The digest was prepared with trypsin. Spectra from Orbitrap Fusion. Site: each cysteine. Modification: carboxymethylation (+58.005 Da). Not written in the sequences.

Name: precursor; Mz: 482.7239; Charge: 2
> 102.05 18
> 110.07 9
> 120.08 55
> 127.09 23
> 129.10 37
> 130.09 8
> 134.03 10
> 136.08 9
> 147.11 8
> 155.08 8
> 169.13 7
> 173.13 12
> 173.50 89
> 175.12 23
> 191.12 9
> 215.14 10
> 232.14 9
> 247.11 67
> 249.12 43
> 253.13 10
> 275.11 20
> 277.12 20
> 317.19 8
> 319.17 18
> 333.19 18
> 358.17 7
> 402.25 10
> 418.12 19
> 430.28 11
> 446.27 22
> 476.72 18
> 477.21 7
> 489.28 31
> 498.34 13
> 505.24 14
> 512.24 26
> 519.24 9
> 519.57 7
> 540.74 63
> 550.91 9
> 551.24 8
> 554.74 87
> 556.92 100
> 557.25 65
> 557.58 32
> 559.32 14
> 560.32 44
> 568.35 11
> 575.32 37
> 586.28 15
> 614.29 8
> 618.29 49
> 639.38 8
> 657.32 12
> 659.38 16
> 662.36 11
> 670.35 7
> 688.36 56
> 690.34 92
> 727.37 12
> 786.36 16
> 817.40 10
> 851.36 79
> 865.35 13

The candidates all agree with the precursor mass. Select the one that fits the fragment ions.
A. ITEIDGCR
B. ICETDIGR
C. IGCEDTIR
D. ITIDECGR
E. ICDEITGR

Choice E, ICDEITGR. Ion matches (b and y): 3 for A, 5 for B, 2 for C, 4 for D and 8 for E.

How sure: 0.99
Explained peaks:
- imm E, 102.05
- y1+, 175.12
- y2+, 232.14
- a2+, 247.11
- b2+, 275.11
- y3+, 333.19
- y4+, 446.27
- y5+, 575.32
- y6+, 690.34
- y7+, 851.36